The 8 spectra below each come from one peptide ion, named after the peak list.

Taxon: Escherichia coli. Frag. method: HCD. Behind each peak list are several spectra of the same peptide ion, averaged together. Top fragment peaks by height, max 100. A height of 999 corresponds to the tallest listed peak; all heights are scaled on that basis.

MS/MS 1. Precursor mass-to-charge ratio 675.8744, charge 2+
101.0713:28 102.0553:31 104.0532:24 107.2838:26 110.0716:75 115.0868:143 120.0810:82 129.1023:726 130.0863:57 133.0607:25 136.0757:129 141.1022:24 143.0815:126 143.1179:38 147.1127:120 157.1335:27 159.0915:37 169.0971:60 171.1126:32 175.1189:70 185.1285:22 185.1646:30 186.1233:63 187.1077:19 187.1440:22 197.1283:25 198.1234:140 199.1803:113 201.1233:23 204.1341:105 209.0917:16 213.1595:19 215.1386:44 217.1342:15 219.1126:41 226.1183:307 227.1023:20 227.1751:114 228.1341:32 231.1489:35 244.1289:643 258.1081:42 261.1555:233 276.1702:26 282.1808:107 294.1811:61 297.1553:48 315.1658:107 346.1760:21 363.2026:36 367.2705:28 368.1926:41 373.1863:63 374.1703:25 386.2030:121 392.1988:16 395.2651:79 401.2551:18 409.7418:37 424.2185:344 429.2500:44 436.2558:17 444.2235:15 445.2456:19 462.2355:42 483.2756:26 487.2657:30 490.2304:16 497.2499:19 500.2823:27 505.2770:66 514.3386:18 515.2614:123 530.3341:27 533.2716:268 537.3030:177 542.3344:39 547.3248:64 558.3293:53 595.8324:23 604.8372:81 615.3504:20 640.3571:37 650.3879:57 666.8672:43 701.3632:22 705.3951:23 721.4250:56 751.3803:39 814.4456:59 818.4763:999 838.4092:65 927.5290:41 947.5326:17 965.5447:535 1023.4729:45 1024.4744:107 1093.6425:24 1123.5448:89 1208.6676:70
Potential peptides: {"AAN[Deamidated]KFPAIIYGGK": "99%"}
Formula: C64H99N15O17
Source protein: Large ribosomal subunit protein bL25 (rplY, P68919)
Protein's organism: Escherichia coli
Residues whose order the peaks leave open: none
Ion assignments:
115.0868 → a2
120.0810 → imm. F
129.1023 → y1-H2O
130.0863 → y1-NH3
136.0757 → imm. Y
141.1022 → int(PA-CO)
143.0815 → b2
147.1127 → y1
157.1335 → int(AI-CO)
169.0971 → int(PA)
185.1285 → int(AI)
186.1233 → y2-H2O
187.1077 → y2-NH3
199.1803 → int(II-CO)
204.1341 → y2
227.1751 → int(II)
244.1289 → y3-NH3
258.1081 → b3
261.1555 → y3
276.1702 → int(KF)
282.1808 → int(PAI)
315.1658 → int(AN[Deamidated]K)
368.1926 → b4-H2O
386.2030 → b4
395.2651 → int(PAII)
409.7418 → y8²⁺
424.2185 → y4
429.2500 → int(FPAI)
462.2355 → int(AN[Deamidated]KF)
483.2756 → y9²⁺
505.2770 → a5
515.2614 → b5-H2O
533.2716 → b5
537.3030 → y5
547.3248 → y10²⁺
558.3293 → int(PAIIY)
604.8372 → y11²⁺
615.3504 → int(PAIIYG)
640.3571 → y12²⁺
650.3879 → y6
666.8672 → precursor-H2O²⁺
701.3632 → b7
721.4250 → y7
814.4456 → b8
818.4763 → y8
927.5290 → b9
965.5447 → y9
1093.6425 → y10
1208.6676 → y11

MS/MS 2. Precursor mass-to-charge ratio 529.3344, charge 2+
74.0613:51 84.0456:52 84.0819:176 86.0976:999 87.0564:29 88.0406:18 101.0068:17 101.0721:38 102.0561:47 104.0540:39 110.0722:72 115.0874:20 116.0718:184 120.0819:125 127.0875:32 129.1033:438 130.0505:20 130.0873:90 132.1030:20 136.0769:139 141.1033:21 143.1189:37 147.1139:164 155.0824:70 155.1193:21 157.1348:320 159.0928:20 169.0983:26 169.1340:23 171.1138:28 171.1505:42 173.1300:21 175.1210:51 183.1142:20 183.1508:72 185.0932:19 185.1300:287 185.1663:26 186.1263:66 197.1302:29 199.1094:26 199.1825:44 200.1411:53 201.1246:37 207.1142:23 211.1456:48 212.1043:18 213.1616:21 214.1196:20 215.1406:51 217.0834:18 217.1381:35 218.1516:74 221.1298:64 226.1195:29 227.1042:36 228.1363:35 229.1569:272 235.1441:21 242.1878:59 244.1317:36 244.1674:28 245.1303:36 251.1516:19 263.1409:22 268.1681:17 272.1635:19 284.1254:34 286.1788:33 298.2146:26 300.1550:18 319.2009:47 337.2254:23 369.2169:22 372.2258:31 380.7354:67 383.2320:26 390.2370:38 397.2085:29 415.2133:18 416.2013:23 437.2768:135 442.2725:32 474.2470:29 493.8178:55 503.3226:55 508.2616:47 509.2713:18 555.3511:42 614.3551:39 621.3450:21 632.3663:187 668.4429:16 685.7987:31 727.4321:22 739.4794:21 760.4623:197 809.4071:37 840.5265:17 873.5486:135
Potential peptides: {"ALLKELATAK": "99%"}
Formula: C48H88N12O14
Source protein: Large ribosomal subunit protein uL1 (rplA, P0A7L0)
Protein's organism: Escherichia coli
Residues whose order the peaks leave open: none
Ion assignments:
74.0613 → imm. T
84.0456 → imm. E-H2O
84.0819 → imm. K-NH3
86.0976 → imm. L/I
102.0561 → imm. E
129.1033 → y1-H2O
130.0873 → y1-NH3
147.1139 → y1
157.1348 → a2
185.1300 → b2
200.1411 → y2-H2O
201.1246 → y2-NH3
218.1516 → y2
226.1195 → int(ATA-H2O)
242.1878 → int(LK)
244.1317 → int(ATA)
268.1681 → int(LAT-H2O)
286.1788 → int(LAT)
298.2146 → b3
319.2009 → y3
372.2258 → y4-H2O
380.7354 → y7²⁺
390.2370 → y4
437.2768 → y8²⁺
442.2725 → int(KELA)
493.8178 → y9²⁺
503.3226 → y5
555.3511 → b5
614.3551 → y6-H2O
632.3663 → y6
668.4429 → b6
739.4794 → b7
760.4623 → y7
840.5265 → b8
873.5486 → y8

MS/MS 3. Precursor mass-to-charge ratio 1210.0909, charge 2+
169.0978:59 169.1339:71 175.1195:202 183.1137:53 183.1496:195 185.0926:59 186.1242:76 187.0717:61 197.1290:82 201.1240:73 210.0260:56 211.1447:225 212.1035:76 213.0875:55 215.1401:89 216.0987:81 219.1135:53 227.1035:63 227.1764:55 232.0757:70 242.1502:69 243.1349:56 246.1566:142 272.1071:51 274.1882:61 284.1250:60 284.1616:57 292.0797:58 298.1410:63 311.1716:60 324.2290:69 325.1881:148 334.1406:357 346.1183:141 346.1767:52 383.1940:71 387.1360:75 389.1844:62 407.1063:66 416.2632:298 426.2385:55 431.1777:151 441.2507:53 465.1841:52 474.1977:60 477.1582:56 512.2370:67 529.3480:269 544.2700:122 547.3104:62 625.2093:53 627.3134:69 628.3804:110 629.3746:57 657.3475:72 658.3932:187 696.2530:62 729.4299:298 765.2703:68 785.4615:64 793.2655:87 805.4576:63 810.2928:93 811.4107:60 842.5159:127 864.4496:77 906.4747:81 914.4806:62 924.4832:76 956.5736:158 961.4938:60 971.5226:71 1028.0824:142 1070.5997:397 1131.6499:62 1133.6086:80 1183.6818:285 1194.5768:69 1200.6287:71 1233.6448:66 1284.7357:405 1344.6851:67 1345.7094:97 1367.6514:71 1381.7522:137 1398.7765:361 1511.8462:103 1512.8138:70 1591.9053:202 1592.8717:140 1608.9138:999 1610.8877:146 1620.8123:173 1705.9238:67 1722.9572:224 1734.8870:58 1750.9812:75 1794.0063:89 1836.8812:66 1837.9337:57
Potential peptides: {"AFDMC[Carbamidomethyl]AN[Deamidated]PLNTLNNLAELGIAR": "95%"}
Formula: C103H167N29O34S2
Residues whose order the peaks leave open: A1-F2, G19-I20
Ion assignments:
175.1195 → y1
183.1496 → int(PL-CO)
185.0926 → int(N[Deamidated]P-CO)
187.0717 → int(AN[Deamidated])
197.1290 → int(TL-H2O)
211.1447 → int(PL)
213.0875 → int(N[Deamidated]P)
215.1401 → int(TL)
216.0987 → int(NT)
219.1135 → b2
232.0757 → int(C[Carbamidomethyl]A)
242.1502 → int(GIA)
243.1349 → int(EL)
246.1566 → y2
284.1250 → int(AN[Deamidated]P)
292.0797 → int(MC[Carbamidomethyl])
325.1881 → int(PLN)
334.1406 → b3
407.1063 → int(DMC[Carbamidomethyl])
416.2632 → y4
426.2385 → int(PLNT)
465.1841 → b4
529.3480 → y5
625.2093 → b5
658.3932 → y6
696.2530 → b6
729.4299 → y7
793.2655 → b7-H2O
842.5159 → y8
1070.5997 → y10
1183.6818 → y11
1284.7357 → y12
1381.7522 → y13-NH3
1398.7765 → y13
1511.8462 → y14
1591.9053 → y15-NH3
1608.9138 → y15
1705.9238 → y16-H2O

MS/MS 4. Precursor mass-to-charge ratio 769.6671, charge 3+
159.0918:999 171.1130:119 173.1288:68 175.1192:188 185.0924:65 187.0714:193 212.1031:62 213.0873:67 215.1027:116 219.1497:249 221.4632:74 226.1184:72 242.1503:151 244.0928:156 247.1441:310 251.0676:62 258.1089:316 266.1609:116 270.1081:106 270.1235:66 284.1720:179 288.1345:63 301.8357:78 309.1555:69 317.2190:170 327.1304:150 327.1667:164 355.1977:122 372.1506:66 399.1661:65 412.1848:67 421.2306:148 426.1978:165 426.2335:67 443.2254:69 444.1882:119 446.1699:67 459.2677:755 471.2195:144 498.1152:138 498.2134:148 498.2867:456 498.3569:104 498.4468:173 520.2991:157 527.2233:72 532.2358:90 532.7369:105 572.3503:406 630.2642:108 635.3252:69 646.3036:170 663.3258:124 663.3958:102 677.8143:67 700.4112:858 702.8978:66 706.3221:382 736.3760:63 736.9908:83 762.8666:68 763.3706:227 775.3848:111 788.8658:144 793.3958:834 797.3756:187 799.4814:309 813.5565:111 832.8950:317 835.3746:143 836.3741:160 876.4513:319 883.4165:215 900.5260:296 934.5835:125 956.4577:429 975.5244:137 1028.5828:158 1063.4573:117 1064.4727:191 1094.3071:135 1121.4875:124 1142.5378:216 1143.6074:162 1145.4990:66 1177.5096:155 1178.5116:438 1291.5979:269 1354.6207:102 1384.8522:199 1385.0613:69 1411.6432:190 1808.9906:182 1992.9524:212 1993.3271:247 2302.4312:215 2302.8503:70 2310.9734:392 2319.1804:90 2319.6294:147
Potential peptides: {"AGEWTAS[Phospho]IGPDWYGTDVHHK": "98%"}
Formula: C101H140N27O34P
Source protein: Glyoxylate/hydroxypyruvate reductase B (ghrB, P37666)
Protein's organism: Escherichia coli
Residues whose order the peaks leave open: A1-E3, T5-S7, P10-D11, H19-K20
Ion assignments:
159.0918 → imm. W
258.1089 → b3
266.1609 → y2-H2O
270.1081 → int(GPD)
284.1720 → y2
399.1661 → int(PDW)
421.2306 → y3
444.1882 → b4
520.2991 → y4
527.2233 → b5-H2O
635.3252 → y5
677.8143 → y11²⁺
706.3221 → y12²⁺
736.3760 → y6
762.8666 → y13²⁺
775.3848 → y7-H2O
793.3958 → y7
797.3756 → y14-H3PO4²⁺
832.8950 → y15-H3PO4²⁺
883.4165 → y16-H3PO4²⁺
956.4577 → y8
1142.5378 → y9
1354.6207 → y11
1411.6432 → y12

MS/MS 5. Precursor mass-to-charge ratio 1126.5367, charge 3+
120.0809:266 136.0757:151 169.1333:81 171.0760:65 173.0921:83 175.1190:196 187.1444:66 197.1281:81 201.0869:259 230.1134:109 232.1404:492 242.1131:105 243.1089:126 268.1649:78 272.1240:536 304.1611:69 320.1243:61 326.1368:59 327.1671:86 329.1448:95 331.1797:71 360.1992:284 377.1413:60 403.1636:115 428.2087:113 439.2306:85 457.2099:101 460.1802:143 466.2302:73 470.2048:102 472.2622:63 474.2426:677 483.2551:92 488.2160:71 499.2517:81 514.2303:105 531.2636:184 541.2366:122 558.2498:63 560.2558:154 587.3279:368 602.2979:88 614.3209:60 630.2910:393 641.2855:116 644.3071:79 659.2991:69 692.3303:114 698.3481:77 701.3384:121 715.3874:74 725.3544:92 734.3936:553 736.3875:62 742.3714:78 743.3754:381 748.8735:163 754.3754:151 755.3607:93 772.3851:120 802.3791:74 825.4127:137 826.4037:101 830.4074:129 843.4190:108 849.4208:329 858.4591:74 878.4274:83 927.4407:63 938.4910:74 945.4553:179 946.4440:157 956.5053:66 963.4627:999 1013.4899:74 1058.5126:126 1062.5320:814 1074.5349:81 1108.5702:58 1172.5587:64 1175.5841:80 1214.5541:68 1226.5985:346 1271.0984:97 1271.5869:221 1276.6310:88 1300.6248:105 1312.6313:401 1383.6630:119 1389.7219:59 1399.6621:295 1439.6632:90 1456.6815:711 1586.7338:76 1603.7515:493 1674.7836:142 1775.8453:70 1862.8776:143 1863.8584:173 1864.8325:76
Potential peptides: {"AEAMGVALSDIN[Deamidated]QTISTAFGSSYVNDFLNQGR": "98%"}
Formula: C145H225N39O52S
Source protein: Multidrug resistance protein MdtF (mdtF, P37637)
Protein's organism: Escherichia coli
Residues whose order the peaks leave open: A1-E2, G5-A7, D10-I11, N12-I15, S22-Y23
Ion assignments:
120.0809 → imm. F
136.0757 → imm. Y
173.0921 → a2
175.1190 → y1
201.0869 → b2
230.1134 → int(QT)
232.1404 → y2
243.1089 → int(NQ)
272.1240 → b3
329.1448 → int(VND)
360.1992 → y3
377.1413 → int(NDF)
403.1636 → b4
474.2426 → y4
587.3279 → y5
602.2979 → a7
630.2910 → b7
715.3874 → a8
734.3936 → y6
743.3754 → b8
802.3791 → y14²⁺
830.4074 → b9
849.4208 → y7
946.4440 → y8-NH3
963.4627 → y8
1058.5126 → b11
1062.5320 → y9
1312.6313 → y11
1399.6621 → y12
1439.6632 → y13-NH3
1456.6815 → y13
1586.7338 → y14-NH3
1603.7515 → y14
1674.7836 → y15
1775.8453 → y16
1862.8776 → y17
1863.8584 → y17 M+1
1864.8325 → y17 M+2

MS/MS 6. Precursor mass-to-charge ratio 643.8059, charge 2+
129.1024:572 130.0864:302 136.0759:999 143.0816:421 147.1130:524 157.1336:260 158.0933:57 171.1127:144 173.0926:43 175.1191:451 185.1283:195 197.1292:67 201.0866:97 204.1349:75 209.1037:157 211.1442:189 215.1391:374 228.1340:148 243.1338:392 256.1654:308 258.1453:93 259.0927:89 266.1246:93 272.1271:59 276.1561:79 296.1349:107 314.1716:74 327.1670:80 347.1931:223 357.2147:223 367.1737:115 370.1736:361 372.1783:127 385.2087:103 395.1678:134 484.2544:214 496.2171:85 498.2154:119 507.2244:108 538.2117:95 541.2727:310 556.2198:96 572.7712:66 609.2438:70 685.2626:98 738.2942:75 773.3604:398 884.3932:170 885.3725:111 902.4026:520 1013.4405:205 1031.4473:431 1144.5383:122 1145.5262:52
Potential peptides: {"AALEEMTGHAEK": "99%"}
Formula: C53H87N15O20S
Source protein: Serine--tRNA ligase (serS, P0A8L1)
Protein's organism: Escherichia coli
Residues whose order the peaks leave open: M6-T7
Ion assignments:
129.1024 → y1-H2O
130.0864 → y1-NH3
143.0816 → b2
147.1130 → y1
157.1336 → int(AL-CO)
173.0926 → int(AE-CO)
185.1283 → int(AL)
201.0866 → int(AE)
209.1037 → int(HA)
215.1391 → int(LE-CO)
243.1338 → int(LE)
256.1654 → b3
258.1453 → y2-H2O
259.0927 → int(EE)
266.1246 → int(GHA)
276.1561 → y2
296.1349 → int(TGH)
314.1716 → int(ALE)
347.1931 → y3
357.2147 → a4
367.1737 → int(TGHA)
372.1783 → int(LEE)
385.2087 → b4
395.1678 → int(GHAE)
484.2544 → y4
507.2244 → y9-H2O²⁺
541.2727 → y5
572.7712 → y10²⁺
773.3604 → y7
884.3932 → y8-H2O
885.3725 → y8-NH3
902.4026 → y8
1013.4405 → y9-H2O
1031.4473 → y9
1144.5383 → y10
1145.5262 → y10 M+1

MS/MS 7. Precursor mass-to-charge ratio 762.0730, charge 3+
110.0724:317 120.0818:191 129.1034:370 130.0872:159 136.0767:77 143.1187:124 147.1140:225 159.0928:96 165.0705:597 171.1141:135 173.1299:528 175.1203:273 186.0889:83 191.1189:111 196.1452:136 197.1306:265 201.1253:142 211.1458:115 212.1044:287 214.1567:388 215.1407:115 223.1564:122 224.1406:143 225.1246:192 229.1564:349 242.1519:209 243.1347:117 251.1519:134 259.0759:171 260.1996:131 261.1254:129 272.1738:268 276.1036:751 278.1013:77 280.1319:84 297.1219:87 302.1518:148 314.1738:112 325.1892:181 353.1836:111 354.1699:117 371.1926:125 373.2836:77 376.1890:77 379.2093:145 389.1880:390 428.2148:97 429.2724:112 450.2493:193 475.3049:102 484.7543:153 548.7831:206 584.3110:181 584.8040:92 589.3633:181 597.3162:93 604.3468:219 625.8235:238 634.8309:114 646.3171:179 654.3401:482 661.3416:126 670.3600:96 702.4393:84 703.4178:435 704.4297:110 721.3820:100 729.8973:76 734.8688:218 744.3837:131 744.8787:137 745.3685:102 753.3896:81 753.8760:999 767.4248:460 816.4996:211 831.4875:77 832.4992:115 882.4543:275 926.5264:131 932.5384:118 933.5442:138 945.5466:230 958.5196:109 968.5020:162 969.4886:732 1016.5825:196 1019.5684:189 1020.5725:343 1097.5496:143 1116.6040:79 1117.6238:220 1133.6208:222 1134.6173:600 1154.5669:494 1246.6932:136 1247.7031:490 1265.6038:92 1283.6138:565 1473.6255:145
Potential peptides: {"AFDHRLIDQATAEIVETAKR": "99%"}
Formula: C99H162N30O32
Source protein: Small ribosomal subunit protein uS10 (rpsJ, P0A7R5)
Protein's organism: Escherichia coli
Residues whose order the peaks leave open: A1-D8, T17-K19
Ion assignments:
110.0724 → imm. H
120.0818 → imm. F
175.1203 → y1
191.1189 → a2
314.1738 → int(AEI)
428.2148 → int(IDQA)
475.3049 → y4
484.7543 → b8²⁺
548.7831 → b9²⁺
584.3110 → b10²⁺
584.8040 → b10²⁺ M+1
604.3468 → y5
625.8235 → b11-H2O²⁺
634.8309 → b11²⁺
661.3416 → b12-H2O²⁺
703.4178 → y6
704.4297 → y6 M+1
734.8688 → b13²⁺
816.4996 → y7
945.5466 → y8
968.5020 → b8
1016.5825 → y9
1117.6238 → y10

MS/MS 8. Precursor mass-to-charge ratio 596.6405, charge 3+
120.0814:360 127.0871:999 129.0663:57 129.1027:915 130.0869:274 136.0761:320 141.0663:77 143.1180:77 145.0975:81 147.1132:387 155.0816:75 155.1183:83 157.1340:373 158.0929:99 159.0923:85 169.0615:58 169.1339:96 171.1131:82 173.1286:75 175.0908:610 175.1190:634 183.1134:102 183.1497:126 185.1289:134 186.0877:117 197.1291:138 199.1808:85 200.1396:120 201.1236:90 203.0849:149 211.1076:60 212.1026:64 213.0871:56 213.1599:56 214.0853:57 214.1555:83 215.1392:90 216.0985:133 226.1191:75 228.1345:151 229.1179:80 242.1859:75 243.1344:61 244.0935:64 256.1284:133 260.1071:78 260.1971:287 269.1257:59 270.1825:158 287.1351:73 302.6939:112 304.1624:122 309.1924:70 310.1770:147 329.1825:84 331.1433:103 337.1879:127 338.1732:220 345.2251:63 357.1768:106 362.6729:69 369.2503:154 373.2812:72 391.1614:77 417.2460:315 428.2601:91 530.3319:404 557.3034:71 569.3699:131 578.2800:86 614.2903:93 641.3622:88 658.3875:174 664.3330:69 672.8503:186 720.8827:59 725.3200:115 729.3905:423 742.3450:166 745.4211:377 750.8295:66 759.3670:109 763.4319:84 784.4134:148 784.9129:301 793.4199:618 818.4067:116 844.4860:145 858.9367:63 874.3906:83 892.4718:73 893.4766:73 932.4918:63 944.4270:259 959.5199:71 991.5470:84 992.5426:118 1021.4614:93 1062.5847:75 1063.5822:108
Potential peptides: {"AMQINRDDVSQIIER": "99%"}
Formula: C73H126N24O26S
Source protein: Uncharacterized lipoprotein YgdR (ygdR, P65294)
Protein's organism: Escherichia coli
Residues whose order the peaks leave open: N5-D7
Ion assignments:
158.0929 → y1-NH3
175.0908 → a2
175.1190 → y1
203.0849 → b2
287.1351 → y2-NH3
304.1624 → y2
329.1825 → int(SQI)
331.1433 → b3
417.2460 → y3
530.3319 → y4
641.3622 → y5-NH3
658.3875 → y5
664.3330 → y11-NH3²⁺
672.8503 → y11²⁺
720.8827 → y12-NH3²⁺
729.3905 → y12²⁺
745.4211 → y6
784.4134 → y13-H2O²⁺
784.9129 → y13-NH3²⁺
793.4199 → y13²⁺
844.4860 → y7
858.9367 → y14²⁺
944.4270 → b8
959.5199 → y8